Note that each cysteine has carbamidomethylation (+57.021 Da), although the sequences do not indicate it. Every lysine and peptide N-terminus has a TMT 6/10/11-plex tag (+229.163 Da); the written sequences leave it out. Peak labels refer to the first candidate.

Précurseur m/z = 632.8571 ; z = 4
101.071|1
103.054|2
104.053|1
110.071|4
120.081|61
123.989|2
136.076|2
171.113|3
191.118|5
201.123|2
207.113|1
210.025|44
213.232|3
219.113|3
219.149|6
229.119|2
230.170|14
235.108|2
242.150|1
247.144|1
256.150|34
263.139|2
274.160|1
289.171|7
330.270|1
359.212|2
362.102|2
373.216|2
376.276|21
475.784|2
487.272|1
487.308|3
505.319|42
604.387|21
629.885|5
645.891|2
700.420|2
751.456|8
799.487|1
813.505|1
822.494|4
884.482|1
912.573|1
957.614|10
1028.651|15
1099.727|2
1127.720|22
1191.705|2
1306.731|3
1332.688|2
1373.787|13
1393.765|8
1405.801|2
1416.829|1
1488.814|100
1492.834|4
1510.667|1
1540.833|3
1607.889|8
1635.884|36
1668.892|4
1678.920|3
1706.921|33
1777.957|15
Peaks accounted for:
| m/z | ion |
|---|---|
| 101.071 | immonium Q |
| 104.053 | immonium M |
| 120.081 | immonium F |
| 171.113 | int. AV |
| 191.118 | int. FA-CO |
| 201.123 | int. VE-CO |
| 219.113 | int. FA |
| 219.149 | int. FV-CO |
| 229.119 | int. VE |
| 230.170 | intact tag |
| 242.150 | int. QL |
| 247.144 | int. FV |
| 359.212 | b1 |
| 362.102 | int. MDD |
| 376.276 | y1 |
| 487.272 | b2 |
| 487.308 | y2-H2O |
| 505.319 | y2 |
| 604.387 | y3 |
| 629.885 | b7++ |
| 751.456 | y4 |
| 822.494 | y5 |
| 957.614 | b4 |
| 1028.651 | b5 |
| 1099.727 | a6 |
| 1127.720 | b6 |
| 1373.787 | b8 |
| 1488.814 | b9 |
| 1607.889 | a10 |
| 1635.884 | b10 |
| 1678.920 | a11 |
| 1706.921 | b11 |
| 1777.957 | b12 |
Best hit: EQLKAVMDDFAAFVEK
How sure: 99%
Mods: only the fixed ones; Molecular formula: C107[13C]12H189N22[15N]3O32S; Precursor mass error: +1.1 ppm; Matched intensity: 76%; Source protein: Albumin (ALB, P02768); Location: 566-581; Species: Homo sapiens; Precursor neutral mass: 2527.399 Da; Residues the ladder does not order: L3-K4

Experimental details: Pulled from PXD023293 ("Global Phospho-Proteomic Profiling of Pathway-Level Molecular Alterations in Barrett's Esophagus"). Species of origin: Homo sapiens. The sample: material: esophageal biopsy; multiplexed: Barrett's esophagus, paired adjacent normal and non-Barrett's control biopsies. Protease for the digest: trypsin. Acquisition was done on Q Exactive HF-X. The software merged each recognised isotope cluster into one peak at charge 1.